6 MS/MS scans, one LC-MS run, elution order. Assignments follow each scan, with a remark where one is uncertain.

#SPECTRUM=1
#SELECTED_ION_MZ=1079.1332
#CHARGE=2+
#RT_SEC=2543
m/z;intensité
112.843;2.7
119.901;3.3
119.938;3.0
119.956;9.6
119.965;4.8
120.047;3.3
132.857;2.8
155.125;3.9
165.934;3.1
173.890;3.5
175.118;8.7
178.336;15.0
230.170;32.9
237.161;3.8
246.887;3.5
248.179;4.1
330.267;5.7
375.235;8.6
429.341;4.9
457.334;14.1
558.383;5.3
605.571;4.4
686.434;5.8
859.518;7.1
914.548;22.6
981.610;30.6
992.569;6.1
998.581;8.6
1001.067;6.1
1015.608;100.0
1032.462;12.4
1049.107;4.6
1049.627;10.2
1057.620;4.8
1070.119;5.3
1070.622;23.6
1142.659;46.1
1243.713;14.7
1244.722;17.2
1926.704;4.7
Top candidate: K[+229.1629]VTQLDLDGPK[+229.1629]ELSR
Match confidence: 80%
Close rivals: something unlisted (20%)
Peak identities: 175.118 y(1)+, 230.170 tag ion, 330.267 a(1)+, 375.235 y(3)+, 429.341 a(2)+, 457.334 b(2)+, 558.383 b(3)+, 686.434 b(4)+, 914.548 b(6)+, 998.581 y(7)-NH3+, 1015.608 y(7)+, 1070.119 p-H2O++, 1070.622 p-NH3++, 1142.659 b(8)+, 1243.713 y(9)+, 1244.722 y(9)+ iso1

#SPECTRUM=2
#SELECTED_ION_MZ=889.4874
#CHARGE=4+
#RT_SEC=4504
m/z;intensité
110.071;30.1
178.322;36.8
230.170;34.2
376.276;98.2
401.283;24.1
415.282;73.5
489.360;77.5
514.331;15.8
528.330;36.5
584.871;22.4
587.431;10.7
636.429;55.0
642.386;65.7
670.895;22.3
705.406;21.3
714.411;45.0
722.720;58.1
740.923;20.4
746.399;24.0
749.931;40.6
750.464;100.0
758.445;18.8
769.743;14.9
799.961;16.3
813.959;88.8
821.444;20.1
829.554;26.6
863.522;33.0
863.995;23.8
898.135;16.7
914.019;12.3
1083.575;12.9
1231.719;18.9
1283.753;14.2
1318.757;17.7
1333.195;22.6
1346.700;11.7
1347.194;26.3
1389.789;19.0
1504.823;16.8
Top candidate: [+229.1629]-K[+229.1629]IEPELDGSAQVTSHDASTN[-17.0265]GLINFIK[+229.1629]
Match confidence: 70%
Close rivals: something unlisted (30%)
Peak identities: 110.071 H immonium, 230.170 tag ion, 376.276 y(1)+, 415.282 b(3)++, 489.360 y(2)+, 528.330 b(5)++, 584.871 b(6)++, 587.431 b(1)+, 636.429 y(3)+, 642.386 b(7)++, 670.895 b(8)++, 705.406 b(9)-H2O++, 714.411 b(9)++, 722.720 b(16)+++, 740.923 b(10)-H2O++, 746.399 b(17)+++, 749.931 b(10)++, 813.959 b(11)++, 821.444 y(13)++, 829.554 b(3)+, 898.135 b(22)+++, 914.019 b(13)++, 1083.575 b(16)++, 1231.719 y(9)+, 1283.753 b(7)+, 1318.757 y(10)+, 1346.700 b(22)++, 1347.194 b(22)++ iso1, 1389.789 y(11)+, 1504.823 y(12)+

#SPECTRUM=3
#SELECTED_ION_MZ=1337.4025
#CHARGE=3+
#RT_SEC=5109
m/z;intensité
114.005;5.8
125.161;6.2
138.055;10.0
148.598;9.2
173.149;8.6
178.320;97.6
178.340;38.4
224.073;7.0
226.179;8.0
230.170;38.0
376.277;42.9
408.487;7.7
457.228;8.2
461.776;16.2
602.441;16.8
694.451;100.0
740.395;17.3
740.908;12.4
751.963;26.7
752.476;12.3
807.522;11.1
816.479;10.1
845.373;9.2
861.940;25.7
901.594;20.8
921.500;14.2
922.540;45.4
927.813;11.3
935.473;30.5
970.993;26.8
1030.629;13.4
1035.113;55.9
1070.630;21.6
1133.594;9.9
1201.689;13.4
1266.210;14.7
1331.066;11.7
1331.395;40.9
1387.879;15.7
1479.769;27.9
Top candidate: [+229.1629]-YGK[+229.1629]DATNVGDEGGFAPNILEN[+0.9840]K[+229.1629]EGLELLK[+229.1629] isolated at M+1
Match confidence: 90%
Peak identities: 230.170 tag ion, 376.277 y(1)+, 461.776 b(4)++, 602.441 y(3)+, 694.451 y(8)++, 740.395 b(10)++, 751.963 y(9)++, 807.522 b(3)+, 816.479 y(10)++, 861.940 b(13)++, 901.594 y(6)+, 922.540 b(4)+, 935.473 b(14)++, 970.993 b(15)++, 1030.629 y(7)+, 1035.113 y(14)++, 1070.630 y(15)++, 1331.066 p-H2O+++, 1331.395 p-NH3+++, 1387.879 y(8)+, 1479.769 b(10)+

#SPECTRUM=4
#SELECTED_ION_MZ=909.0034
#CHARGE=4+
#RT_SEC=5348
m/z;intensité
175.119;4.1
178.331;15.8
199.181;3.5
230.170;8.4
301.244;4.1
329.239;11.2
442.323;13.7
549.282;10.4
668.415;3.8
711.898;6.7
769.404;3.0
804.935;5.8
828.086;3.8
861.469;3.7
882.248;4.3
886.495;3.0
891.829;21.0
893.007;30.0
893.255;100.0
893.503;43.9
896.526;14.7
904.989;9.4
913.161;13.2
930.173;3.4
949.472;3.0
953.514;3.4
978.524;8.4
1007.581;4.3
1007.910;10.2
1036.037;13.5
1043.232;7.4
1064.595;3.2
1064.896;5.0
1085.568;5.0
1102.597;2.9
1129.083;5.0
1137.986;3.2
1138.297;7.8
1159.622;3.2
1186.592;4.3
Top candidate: [+229.1629]-VIPELN[+0.9840]GK[+229.1629]LTGM[+15.9949]AFRVPTANVSVVDLTC[+57.0215]R
Match confidence: 85%
Close rivals: something unlisted (15%)
Peak identities: 175.119 y(1)+, 230.170 tag ion, 301.244 a(1)+, 329.239 b(1)+, 442.323 b(2)+, 549.282 y(4)+, 668.415 b(4)+, 893.007 p-CH4SO++++, 893.255 p-CH4SO++++ iso1, 893.503 p-CH4SO++++ iso2, 896.526 b(6)+, 913.161 y(23)+++, 949.472 y(8)+

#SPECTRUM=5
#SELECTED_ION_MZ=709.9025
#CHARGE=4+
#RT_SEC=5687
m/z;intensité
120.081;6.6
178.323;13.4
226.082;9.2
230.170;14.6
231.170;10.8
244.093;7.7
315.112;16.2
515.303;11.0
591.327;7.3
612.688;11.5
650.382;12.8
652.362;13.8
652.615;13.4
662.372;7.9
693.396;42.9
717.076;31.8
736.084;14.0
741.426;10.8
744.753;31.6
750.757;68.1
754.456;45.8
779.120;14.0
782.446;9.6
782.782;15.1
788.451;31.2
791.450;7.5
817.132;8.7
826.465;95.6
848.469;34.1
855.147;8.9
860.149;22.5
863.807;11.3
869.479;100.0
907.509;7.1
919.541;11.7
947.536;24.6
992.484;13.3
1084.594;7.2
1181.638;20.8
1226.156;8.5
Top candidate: [+229.1629]-VGEFSGAN[+0.9840]K[+229.1629]EK[+229.1629]LEATINELV
Match confidence: 90%
Close rivals: [+229.1629]-VGEFSGANK[+229.1629]EK[+229.1629]LEATIN[+0.9840]ELV (5%)
Peak identities under the best match: 120.081 F immonium, 226.082 int(NE-H2O), 230.170 tag ion, 231.170 y(2)+, 244.093 int(NE), 515.303 b(3)+, 612.688 b(11)+++, 650.382 b(12)+++, 662.372 b(4)+, 693.396 b(13)+++, 717.076 b(14)+++, 750.757 b(15)+++, 788.451 b(16)+++, 826.465 b(17)+++, 869.479 b(18)+++, 992.484 b(8)+

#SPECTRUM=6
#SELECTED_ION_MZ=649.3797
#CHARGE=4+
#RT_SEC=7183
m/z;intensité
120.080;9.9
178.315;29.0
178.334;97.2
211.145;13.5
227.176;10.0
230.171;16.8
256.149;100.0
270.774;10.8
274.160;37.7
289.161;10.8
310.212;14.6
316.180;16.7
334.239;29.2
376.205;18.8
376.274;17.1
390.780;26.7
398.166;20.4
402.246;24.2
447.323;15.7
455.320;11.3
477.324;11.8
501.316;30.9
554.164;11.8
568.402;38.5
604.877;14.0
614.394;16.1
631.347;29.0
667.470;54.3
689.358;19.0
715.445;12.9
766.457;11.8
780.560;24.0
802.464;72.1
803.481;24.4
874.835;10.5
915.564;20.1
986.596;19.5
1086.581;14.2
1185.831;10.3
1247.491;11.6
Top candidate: K[+229.1629]PLVIIAEDVDGEALSTLVLNR
Match confidence: 98%
Peak identities: 211.145 int(PL), 227.176 int(II), 230.171 tag ion, 289.161 y(2)+, 310.212 int(PLV), 334.239 b(4)++, 390.780 b(5)++, 402.246 y(3)+, 447.323 b(6)++, 455.320 b(2)+, 501.316 y(4)+, 568.402 b(3)+, 604.877 b(9)++, 614.394 y(5)+, 667.470 b(4)+, 715.445 y(6)+, 780.560 b(5)+, 915.564 y(8)+, 986.596 y(9)+

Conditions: Source species: Homo sapiens. Sample conditions: material: cultured cells. Proteolytic enzyme: trypsin. Spectra were recorded on Orbitrap Fusion Lumos using HCD fragmentation.